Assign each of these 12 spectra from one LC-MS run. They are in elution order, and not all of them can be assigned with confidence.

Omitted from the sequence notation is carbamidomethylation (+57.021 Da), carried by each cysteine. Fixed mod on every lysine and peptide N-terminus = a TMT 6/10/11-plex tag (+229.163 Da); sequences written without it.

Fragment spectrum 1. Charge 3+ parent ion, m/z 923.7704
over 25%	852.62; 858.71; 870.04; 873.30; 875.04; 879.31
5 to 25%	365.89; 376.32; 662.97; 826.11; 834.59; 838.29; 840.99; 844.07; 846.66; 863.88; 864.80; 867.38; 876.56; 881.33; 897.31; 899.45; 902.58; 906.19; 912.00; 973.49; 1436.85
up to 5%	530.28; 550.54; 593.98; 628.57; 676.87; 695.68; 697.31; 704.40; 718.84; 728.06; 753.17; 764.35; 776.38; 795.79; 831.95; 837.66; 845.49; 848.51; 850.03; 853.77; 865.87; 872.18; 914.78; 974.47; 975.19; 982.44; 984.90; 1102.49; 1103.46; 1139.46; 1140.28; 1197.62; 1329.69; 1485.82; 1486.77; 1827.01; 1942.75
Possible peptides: {"SNVSSPATPTASSS[Phospho]SSTT[Phospho]PTRK": "long shot", "SNVSSPATPTASSS[Phospho]SS[Phospho]TTPTRK": "long shot", "SNVSSPATPTASSS[Phospho]SST[Phospho]TPTRK": "long shot", "SNVSSPATPTASSSSS[Phospho]TT[Phospho]PTRK": "long shot"}
Labelled peaks for the leading candidate:
y1 376.32
y4++ 365.89
y7++ 550.54
y11++ 764.35
b3 530.28
b5 704.40
b8 973.49
b12 1329.69
b16++ 879.31
b21++ 1197.62
y9-H3PO4++ 628.57
y14-H3PO4++ 850.03
b14-H3PO4 1485.82
b8 iso1 974.47
b14-H3PO4 iso1 1486.77

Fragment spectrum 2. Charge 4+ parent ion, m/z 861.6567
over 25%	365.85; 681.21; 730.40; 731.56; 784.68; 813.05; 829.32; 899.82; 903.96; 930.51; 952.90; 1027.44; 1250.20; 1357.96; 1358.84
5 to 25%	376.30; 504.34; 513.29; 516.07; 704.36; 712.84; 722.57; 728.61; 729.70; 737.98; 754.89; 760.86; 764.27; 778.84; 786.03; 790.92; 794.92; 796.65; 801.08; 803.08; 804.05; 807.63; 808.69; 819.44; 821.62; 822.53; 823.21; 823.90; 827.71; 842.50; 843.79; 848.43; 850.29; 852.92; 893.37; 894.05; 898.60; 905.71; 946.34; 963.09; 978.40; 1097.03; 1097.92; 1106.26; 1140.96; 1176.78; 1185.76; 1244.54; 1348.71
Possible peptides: {"WKQEPS[Phospho]EDEQEQGTSAESEPEQK": "toss-up", "WKQEPSEDEQEQGTS[Phospho]AESEPEQK": "long shot", "WKQEPSEDEQEQGT[Phospho]SAESEPEQK": "long shot", "WKQEPSEDEQEQGTSAES[Phospho]EPEQK": "long shot"}
Species: Homo sapiens
Labelled peaks for the leading candidate:
y1 376.30
y2 504.34
y4 730.40
y4++ 365.85
y6 946.34
b4++ 516.07
b10++ 898.60
b11++ 963.09
b12++ 1027.44
b14++ 1106.26
b19++ 1357.96
y5-NH3 842.50
b14-H2O++ 1097.03
b19-H2O++ 1348.71
y4 iso1 731.56

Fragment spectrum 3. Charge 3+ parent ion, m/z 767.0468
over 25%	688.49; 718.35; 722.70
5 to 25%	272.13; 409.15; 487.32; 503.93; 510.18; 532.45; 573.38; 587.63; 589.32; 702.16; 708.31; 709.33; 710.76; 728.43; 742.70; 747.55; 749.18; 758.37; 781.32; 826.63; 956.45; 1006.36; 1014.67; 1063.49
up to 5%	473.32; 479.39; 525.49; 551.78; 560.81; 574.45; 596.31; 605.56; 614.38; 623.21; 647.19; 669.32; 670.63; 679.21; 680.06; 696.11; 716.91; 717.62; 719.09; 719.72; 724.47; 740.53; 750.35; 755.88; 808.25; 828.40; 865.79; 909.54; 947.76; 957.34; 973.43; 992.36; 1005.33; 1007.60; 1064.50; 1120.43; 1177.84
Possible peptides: {"ETLPSS[Phospho]PSQGPQASITHPR": "likely", "ETLPSSPS[Phospho]QGPQASITHPR": "long shot", "ETLPS[Phospho]SPSQGPQASITHPR": "long shot"}
Species: Homo sapiens
Labelled peaks for the leading candidate:
y2 272.13
y3 409.15
y4 510.18
y5 623.21
y7 781.32
y8 909.54
y10 1063.49
y10++ 532.45
y11++ 596.31
y13++ 688.49
b3 573.38
y14-H3PO4++ 722.70
b12-H3PO4++ 710.76
y9 or b17-NH3++ 1006.36
b3 iso1 574.45
y10 iso1 1064.50

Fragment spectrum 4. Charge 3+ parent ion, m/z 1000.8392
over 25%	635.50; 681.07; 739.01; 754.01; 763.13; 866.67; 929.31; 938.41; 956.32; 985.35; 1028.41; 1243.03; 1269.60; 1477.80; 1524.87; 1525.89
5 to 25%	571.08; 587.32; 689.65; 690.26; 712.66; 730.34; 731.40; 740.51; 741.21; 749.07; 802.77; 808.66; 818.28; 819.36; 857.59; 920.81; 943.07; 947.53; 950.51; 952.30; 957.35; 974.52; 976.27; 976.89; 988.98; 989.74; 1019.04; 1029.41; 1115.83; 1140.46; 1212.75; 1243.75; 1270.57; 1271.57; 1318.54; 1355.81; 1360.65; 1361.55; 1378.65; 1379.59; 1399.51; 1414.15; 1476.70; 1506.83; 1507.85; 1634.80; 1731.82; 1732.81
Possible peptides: {"KAPAGQEEPGTPPSS[Phospho]PLSAEQLDR": "toss-up", "KAPAGQEEPGTPPS[Phospho]SPLSAEQLDR": "long shot"}
Species: Homo sapiens
Labelled peaks for the leading candidate:
y6 731.40
y7 818.28
y9 1028.41
y12++ 690.26
y13 1476.70
y13++ 739.01
y15 1634.80
y16 1731.82
y16++ 866.67
b1 587.32
b7 1140.46
b7++ 571.08
b8 1269.60
b8++ 635.50
b10++ 712.66
b11 1524.87
b11++ 763.13
b23++ 1414.15
y13-H3PO4 1378.65
y14-H3PO4++ 740.51
y16-H2O++ 857.59
b11-H2O 1506.83
b11-NH3 1507.85
b15-H3PO4++ 938.41
y7 iso1 819.36
y9 iso1 1029.41
b8 iso1 1270.57
b11 iso1 1525.89
y16 iso1 1732.81

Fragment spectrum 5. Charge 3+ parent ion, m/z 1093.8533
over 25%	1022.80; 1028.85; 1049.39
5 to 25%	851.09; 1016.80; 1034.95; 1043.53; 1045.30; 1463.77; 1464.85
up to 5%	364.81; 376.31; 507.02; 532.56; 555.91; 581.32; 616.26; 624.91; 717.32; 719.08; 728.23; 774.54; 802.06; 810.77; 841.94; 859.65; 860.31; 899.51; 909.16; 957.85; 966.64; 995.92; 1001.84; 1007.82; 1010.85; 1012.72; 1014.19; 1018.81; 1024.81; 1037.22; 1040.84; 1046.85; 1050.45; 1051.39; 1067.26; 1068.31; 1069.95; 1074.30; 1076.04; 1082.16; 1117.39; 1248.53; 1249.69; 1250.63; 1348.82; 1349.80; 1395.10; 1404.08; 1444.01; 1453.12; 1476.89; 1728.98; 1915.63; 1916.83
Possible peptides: {"VTGTEGSSSTLVDYTSTSS[Phospho]TGGS[Phospho]PVRK": "long shot", "VTGTEGSSSTLVDYTS[Phospho]TSSTGGS[Phospho]PVRK": "long shot", "VTGTEGSSSTLVDYTSTS[Phospho]STGGS[Phospho]PVRK": "long shot", "VTGTEGSSSTLVDYT[Phospho]STSSTGGS[Phospho]PVRK": "long shot"}
Labelled peaks for the leading candidate:
y1 376.31
y4++ 364.81
y14++ 909.16
b5 717.32
b12 1348.82
b13 1463.77
y8-H3PO4 1012.72
y8-H3PO4++ 507.02
y14-H3PO4++ 860.31
b26-H3PO4++ 1404.08
b12 iso1 1349.80
b13 iso1 1464.85

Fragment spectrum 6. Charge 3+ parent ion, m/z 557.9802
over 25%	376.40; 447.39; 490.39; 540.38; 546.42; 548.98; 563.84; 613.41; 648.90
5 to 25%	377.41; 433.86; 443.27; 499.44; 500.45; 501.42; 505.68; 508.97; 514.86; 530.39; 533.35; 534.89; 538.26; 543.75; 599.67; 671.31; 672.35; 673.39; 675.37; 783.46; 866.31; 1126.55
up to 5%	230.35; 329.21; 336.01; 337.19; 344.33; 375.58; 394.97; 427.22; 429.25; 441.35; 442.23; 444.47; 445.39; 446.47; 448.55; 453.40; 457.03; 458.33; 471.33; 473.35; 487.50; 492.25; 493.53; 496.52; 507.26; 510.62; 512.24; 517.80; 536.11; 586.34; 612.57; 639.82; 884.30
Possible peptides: {"TSS[Phospho]VVTLEVAK": "toss-up", "TS[Phospho]SVVTLEVAK": "long shot"}
Species: Homo sapiens
Labelled peaks for the leading candidate:
y1 376.40
y2 447.39
y3 546.42
y4 675.37
y5++ 394.97
y6++ 445.39
b5 783.46
b7++ 499.44
b8 1126.55
b8++ 563.84
b9++ 613.41
b10++ 648.90
b4-H3PO4 586.34
b7-H2O++ 490.39
b8-H3PO4++ 514.86
y1 iso1 377.41
y2 iso1 448.55

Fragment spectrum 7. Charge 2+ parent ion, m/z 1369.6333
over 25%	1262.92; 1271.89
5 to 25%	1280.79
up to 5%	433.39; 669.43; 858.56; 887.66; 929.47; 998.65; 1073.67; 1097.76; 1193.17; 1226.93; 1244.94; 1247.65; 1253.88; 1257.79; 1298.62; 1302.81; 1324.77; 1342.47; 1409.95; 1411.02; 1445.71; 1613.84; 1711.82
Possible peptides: {"HTFSGVAS[Phospho]VES[Phospho]SSGEAFHVGK": "likely", "HTFSGVAS[Phospho]VESSS[Phospho]GEAFHVGK": "long shot", "HTFSGVAS[Phospho]VESS[Phospho]SGEAFHVGK": "long shot"}
Species: Bos taurus
Labelled peaks for the leading candidate:
y2 433.39
y4 669.43
y6 887.66
y8 1073.67
b6 858.56
b7 929.47
b10 1324.77
y12-H3PO4 1445.71
y14-H3PO4 1711.82
b8-H3PO4 998.65
b9-H3PO4 1097.76

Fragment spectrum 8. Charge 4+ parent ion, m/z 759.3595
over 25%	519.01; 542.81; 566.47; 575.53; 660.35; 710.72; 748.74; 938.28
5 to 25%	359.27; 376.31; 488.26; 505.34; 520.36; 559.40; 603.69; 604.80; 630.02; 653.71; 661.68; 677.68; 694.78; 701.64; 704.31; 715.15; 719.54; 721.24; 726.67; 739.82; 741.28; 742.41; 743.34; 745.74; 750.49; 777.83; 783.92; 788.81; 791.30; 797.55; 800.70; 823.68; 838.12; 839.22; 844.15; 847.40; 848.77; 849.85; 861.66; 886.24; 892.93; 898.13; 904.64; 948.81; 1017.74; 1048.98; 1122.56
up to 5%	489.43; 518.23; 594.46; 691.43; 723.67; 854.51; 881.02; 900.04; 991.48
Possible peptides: {"RSS[Phospho]DPALIGLSTSVSDSNFSSEEPSR": "toss-up", "RS[Phospho]SDPALIGLSTSVSDSNFSSEEPSR": "long shot", "RSSDPALIGLSTS[Phospho]VSDSNFSSEEPSR": "long shot"}
Species: Homo sapiens
Labelled peaks for the leading candidate:
y3 359.27
y4 488.26
y6 704.31
y7 791.30
y8 938.28
b7++ 519.01
b8++ 575.53
b10++ 660.35
b14++ 847.40
b16++ 948.81
b18++ 1048.98
b13-H3PO4++ 748.74
y4 iso1 489.43

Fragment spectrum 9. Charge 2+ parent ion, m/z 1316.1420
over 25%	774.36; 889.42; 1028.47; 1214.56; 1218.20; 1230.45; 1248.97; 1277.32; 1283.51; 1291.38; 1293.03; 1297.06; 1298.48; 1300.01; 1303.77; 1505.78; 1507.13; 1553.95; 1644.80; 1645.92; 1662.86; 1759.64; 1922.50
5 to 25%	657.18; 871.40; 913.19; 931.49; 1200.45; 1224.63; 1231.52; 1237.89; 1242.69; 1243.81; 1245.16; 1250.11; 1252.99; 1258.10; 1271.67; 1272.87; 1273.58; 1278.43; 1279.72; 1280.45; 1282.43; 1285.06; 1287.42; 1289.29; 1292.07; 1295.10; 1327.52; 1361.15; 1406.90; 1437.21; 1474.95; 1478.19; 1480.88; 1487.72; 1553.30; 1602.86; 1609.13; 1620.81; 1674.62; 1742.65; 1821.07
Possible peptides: {"RGTGQS[Phospho]DDSDIWDDTALIK": "toss-up", "RGT[Phospho]GQSDDSDIWDDTALIK": "long shot"}
Species: Homo sapiens
Labelled peaks for the leading candidate:
y5 774.36
y6 889.42
y9 1303.77
y11 1505.78
y12 1620.81
b13 1742.65
y6-H2O 871.40
y11-H2O 1487.72
b8-H3PO4 1028.47
b10-H3PO4 1230.45
b13-H3PO4 1644.80
b14-H3PO4 1759.64
b10-H3PO4 iso1 1231.52
b13-H3PO4 iso1 1645.92

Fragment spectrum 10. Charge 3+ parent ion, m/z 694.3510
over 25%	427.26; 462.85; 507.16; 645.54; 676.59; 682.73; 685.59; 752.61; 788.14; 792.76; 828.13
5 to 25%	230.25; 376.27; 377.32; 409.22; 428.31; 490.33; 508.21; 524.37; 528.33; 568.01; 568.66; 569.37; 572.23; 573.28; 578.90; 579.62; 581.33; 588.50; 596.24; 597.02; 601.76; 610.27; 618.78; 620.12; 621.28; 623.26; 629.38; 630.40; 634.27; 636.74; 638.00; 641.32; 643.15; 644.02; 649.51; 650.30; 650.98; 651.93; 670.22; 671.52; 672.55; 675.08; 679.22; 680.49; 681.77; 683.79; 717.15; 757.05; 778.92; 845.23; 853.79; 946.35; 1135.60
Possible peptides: {"GAAPES[Phospho]SLITFEAAPPTL": "long shot", "GAAPESS[Phospho]LITFEAAPPTL": "long shot"}
Labelled peaks for the leading candidate:
y4 427.26
y6 569.37
y9 946.35
b9 1135.60
b9++ 568.66
b10++ 618.78
b12++ 757.05
b13++ 792.76
b14++ 828.13
y4-H2O 409.22
b14-H3PO4++ 778.92
y4 iso1 428.31

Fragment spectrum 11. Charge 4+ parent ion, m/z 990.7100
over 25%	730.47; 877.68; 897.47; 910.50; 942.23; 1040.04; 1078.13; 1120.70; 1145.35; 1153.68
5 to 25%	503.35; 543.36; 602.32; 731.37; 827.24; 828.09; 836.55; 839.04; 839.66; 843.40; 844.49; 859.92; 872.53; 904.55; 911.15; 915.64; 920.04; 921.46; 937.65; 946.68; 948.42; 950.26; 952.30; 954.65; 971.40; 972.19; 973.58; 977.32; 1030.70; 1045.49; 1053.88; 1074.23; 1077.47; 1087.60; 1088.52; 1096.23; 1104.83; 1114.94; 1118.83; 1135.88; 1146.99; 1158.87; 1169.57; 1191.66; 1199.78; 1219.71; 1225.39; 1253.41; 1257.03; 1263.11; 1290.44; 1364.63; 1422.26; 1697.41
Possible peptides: {"KTS[Phospho]DDGGDS[Phospho]PEHDTDIPEVDLFQLQVNTLR": "toss-up", "KT[Phospho]SDDGGDS[Phospho]PEHDTDIPEVDLFQLQVNTLR": "long shot", "KTSDDGGDS[Phospho]PEHDT[Phospho]DIPEVDLFQLQVNTLR": "long shot"}
Species: Homo sapiens
Labelled peaks for the leading candidate:
y4 503.35
y5 602.32
y6 730.47
y7 843.40
y14++ 836.55
y20++ 1191.66
y23+++ 921.46
b5++ 543.36
b7 1199.78
b16++ 1145.35
b20+++ 910.50
b21+++ 948.42
b26+++ 1153.68
y8-NH3 954.65
b4-H3PO4 872.53
b16-H3PO4++ 1096.23
y9 or y19-NH3++ 1118.83
y6 iso1 731.37

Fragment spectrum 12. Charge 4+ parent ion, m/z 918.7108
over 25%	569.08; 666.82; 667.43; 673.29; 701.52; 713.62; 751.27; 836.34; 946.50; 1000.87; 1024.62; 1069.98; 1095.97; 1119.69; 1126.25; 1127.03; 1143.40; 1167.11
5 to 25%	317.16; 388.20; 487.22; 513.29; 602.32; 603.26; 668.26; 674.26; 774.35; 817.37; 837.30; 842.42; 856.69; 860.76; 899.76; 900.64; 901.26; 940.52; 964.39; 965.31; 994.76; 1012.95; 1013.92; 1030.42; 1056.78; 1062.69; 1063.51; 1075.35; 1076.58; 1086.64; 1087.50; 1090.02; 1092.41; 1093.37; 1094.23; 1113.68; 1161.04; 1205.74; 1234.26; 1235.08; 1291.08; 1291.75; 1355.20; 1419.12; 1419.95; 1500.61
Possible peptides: {"APDPEGLARPVSPDS[Phospho]PEIISELQQYADVAAAR": "toss-up", "APDPEGLARPVS[Phospho]PDSPEIISELQQYADVAAAR": "long shot"}
Species: Homo sapiens
Labelled peaks for the leading candidate:
y3 317.16
y4 388.20
y5 487.22
y6 602.32
y7 673.29
y8 836.34
y9 964.39
y10 1092.41
b3 513.29
b9++ 569.08
b11++ 666.82
b17++ 1012.95
b18++ 1069.98
b19++ 1126.25
b21++ 1234.26
b22++ 1291.08
b24++ 1419.12
b25++ 1500.61
y10-NH3 1075.35
b15++ or b16-H3PO4++ 899.76
b20-NH3++ or b20-H2O++ 1161.04
y6 iso1 603.26
y7 iso1 674.26
y8 iso1 837.30
y9 iso1 965.31

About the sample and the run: In terms of species, the sample is from Homo sapiens. Experimental condition: strain: HEK293T; material: cells; extract: phosphopeptide enrichment (Fe-NTA); fraction: 5. The peptides result from digestion with trypsin. Run on Orbitrap Fusion Lumos, fragmented with CID. MS2 resolution: low (0.5 m/z tolerance).